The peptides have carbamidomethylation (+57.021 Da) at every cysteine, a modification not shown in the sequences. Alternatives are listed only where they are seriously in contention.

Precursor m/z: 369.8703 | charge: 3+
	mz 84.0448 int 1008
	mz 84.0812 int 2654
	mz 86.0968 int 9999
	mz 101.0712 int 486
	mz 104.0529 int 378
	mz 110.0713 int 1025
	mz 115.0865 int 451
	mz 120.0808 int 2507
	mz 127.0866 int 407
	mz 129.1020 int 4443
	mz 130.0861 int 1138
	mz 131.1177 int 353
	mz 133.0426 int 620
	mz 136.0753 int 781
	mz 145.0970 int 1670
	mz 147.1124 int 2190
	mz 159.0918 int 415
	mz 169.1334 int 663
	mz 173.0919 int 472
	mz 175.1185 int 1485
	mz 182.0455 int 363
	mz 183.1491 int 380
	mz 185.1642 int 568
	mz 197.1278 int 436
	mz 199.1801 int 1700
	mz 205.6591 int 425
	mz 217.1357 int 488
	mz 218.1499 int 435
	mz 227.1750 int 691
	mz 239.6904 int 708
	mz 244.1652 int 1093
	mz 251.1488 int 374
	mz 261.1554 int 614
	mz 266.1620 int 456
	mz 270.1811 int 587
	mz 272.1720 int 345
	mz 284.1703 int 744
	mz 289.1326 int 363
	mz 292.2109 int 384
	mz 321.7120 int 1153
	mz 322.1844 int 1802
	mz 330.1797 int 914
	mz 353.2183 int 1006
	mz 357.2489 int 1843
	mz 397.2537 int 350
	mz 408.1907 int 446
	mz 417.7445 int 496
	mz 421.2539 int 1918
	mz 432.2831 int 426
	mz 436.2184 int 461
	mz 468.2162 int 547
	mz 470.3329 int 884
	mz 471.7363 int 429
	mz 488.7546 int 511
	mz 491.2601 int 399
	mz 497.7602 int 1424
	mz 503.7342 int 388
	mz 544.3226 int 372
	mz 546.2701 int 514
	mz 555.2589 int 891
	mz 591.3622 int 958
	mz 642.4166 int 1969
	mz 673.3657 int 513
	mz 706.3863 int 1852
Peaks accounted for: 175.12 (y1), 322.18 (y2), 421.25 (y3), 591.36 (y5), 706.39 (y6), 417.74 (y7^2+), 497.76 (y8^2+), 488.75 (y8-H2O^2+), 270.18 (int GLV), 84.08 (immonium K-NH3), 86.10 (immonium L/I), 120.08 (immonium F), 133.04 (immonium C(cam))
Best hit: LCKDGLVFR - almost certain
Chemical formula: C49H82N14O13S
Calculated monoisotopic mass: 1106.5907 Da
Matched intensity: 40%
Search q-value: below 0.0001
Measured neutral mass: 1106.589 Da
Residues the ladder does not order: G5-L6

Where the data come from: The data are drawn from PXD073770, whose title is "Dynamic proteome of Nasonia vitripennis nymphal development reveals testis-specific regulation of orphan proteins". Sample: Nasonia vitripennis. Proteins were digested with trypsin. Instrument of acquisition: Q Exactive HF.